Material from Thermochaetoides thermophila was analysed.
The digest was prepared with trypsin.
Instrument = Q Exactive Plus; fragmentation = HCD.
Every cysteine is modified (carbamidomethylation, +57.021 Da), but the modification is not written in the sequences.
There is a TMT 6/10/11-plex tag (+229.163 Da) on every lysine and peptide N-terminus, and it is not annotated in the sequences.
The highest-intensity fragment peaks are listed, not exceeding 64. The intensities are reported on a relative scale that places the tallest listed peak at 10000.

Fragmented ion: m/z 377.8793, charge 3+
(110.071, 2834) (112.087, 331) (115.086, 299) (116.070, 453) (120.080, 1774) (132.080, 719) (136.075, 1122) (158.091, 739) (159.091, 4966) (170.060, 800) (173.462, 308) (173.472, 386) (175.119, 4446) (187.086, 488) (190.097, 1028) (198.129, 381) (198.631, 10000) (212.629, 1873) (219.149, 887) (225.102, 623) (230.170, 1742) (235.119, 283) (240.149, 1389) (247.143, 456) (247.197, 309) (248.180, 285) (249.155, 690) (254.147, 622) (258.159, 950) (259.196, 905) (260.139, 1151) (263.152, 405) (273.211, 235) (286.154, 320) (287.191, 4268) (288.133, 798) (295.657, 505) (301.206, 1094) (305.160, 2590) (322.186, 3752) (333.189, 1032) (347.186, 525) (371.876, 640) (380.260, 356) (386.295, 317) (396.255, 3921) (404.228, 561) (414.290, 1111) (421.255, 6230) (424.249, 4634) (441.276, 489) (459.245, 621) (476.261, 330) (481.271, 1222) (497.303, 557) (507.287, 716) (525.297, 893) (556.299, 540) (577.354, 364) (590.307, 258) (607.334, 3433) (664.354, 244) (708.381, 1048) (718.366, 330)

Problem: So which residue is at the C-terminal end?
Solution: Arginine (R)

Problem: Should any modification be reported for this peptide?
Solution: None.

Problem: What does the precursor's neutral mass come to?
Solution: The expression (m/z − 1.00728) × 3 evaluates to 1130.616 Da.

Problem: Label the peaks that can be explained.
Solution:
- 421.255: y3
- 159.091: imm W
- 424.249: b2
- 175.119: y1
- 287.191: b1
- 396.255: a2
- 322.186: y2
- 607.334: y4
- 110.071: imm H
- 305.160: y2-17
- 212.629: b2^2+
- 120.080: imm F
- 230.170: whole tag
- 260.139: int TW-28
- 708.381: y5
- 258.159: int WV-28
- 259.196: a1
- 525.297: b3
- 219.149: int VF-28
- 288.133: int TW
- 158.091: y1-17
- 507.287: b3-18
- 371.876: p-18^3+
- 254.147: b3-18^2+
- 404.228: y3-17
- 497.303: a3
- 347.186: b4-18^2+
- 295.657: y4-17^2+
- 247.143: int VF
- 263.152: b3^2+
- 112.087: imm R-17
- 286.154: int WV
- 590.307: y4-17

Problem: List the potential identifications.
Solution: GHTWVFR (very strong, 99%)

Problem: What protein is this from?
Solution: Putative phosphatidylinositol 4,5-bisphosphate protein (CTHT_0048290, G0SAZ0, Chaetomium thermophilum), residues 608 to 614.

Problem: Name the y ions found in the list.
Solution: y1, y2, y3, y4 and y5.